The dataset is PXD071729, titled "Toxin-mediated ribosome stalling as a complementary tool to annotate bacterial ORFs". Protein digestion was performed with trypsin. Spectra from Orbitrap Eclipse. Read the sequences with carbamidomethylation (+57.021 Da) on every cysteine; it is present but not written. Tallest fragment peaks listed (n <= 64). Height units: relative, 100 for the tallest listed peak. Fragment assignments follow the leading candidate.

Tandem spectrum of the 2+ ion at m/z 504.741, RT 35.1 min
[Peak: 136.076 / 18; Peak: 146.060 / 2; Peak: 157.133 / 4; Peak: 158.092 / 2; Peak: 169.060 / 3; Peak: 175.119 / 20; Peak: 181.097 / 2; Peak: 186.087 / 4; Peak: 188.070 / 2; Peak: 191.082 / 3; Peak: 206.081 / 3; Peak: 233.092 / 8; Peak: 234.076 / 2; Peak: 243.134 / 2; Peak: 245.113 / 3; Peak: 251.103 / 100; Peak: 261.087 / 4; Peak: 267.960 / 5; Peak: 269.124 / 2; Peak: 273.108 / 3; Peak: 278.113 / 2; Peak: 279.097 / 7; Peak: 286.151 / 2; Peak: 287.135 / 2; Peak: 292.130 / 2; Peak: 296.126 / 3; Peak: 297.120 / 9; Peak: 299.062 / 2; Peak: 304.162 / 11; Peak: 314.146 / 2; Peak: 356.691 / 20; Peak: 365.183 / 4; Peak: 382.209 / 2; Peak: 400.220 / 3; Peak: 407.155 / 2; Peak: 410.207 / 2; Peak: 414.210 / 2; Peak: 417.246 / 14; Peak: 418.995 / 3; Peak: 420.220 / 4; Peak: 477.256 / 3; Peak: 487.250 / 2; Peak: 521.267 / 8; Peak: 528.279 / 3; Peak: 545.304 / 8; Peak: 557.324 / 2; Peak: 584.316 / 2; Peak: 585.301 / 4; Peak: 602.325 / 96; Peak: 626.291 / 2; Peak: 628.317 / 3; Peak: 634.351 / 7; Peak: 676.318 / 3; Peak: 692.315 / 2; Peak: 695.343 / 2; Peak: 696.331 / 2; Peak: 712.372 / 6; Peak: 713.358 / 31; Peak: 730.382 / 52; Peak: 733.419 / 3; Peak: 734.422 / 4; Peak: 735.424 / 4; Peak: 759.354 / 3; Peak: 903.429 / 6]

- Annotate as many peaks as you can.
    136.076 imm. Y
  158.092 y1-NH3+
  175.119 y1+
  186.087 internal QG
  243.134 internal LE
  251.103 a2+
  261.087 b2-H2O+
  279.097 b2+
  286.151 y2-H2O+
  287.135 y2-NH3+
  292.130 internal YQ
  304.162 y2+
  314.146 internal QGQ
  356.691 y6-H2O++
  400.220 y3-NH3+
  407.155 b3+
  417.246 y3+
  528.279 y4-NH3+
  545.304 y4+
  584.316 y5-H2O+
  585.301 y5-NH3+
  602.325 y5+
  712.372 y6-H2O+
  713.358 y6-NH3+
  730.382 y6+

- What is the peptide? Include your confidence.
  DYQGQLER
How sure: 99%
Alternatives: n/a

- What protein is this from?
  Multifunctional 2-oxoglutarate metabolism enzyme (kgd, P9WIS5), residues 799 to 806.

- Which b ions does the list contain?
  b2 and b3.

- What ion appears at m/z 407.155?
  For m/z 407.155, the assignment is b3+: the first 3 residues (DYQ), charge 1+.